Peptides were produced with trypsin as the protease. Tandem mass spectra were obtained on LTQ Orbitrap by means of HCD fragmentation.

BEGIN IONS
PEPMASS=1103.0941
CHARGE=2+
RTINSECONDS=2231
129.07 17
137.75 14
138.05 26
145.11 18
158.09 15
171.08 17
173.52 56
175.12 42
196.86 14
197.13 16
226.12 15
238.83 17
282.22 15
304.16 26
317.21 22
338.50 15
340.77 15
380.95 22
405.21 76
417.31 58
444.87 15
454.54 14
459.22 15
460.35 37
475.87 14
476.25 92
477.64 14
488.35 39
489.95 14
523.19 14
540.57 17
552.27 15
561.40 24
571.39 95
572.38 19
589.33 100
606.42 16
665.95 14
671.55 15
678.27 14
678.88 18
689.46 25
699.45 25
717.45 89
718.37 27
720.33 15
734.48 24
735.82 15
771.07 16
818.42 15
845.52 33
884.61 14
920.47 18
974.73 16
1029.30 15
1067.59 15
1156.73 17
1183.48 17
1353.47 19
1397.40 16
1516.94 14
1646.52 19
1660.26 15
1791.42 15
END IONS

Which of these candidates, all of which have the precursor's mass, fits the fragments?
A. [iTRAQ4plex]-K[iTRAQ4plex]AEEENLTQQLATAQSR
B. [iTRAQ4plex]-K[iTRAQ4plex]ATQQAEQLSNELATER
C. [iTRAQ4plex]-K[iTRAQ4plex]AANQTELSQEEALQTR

(B)
The matched b and y ions number 3 for A, 10 for B and 3 for C.

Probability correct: 99%
Peak assignments:
* 158.09 = y_1-NH3
* 175.12 = y_1
* 304.16 = y_2
* 405.21 = y_3
* 417.31 = b_1
* 459.22 = y_4-NH3
* 460.35 = a_2
* 476.25 = y_4
* 488.35 = b_2
* 561.40 = a_3
* 571.39 = b_3-H2O
* 589.33 = y_5
* 678.88 = b_10-NH3++
* 699.45 = b_4-H2O
* 717.45 = b_4
* 718.37 = y_6
* 845.52 = b_5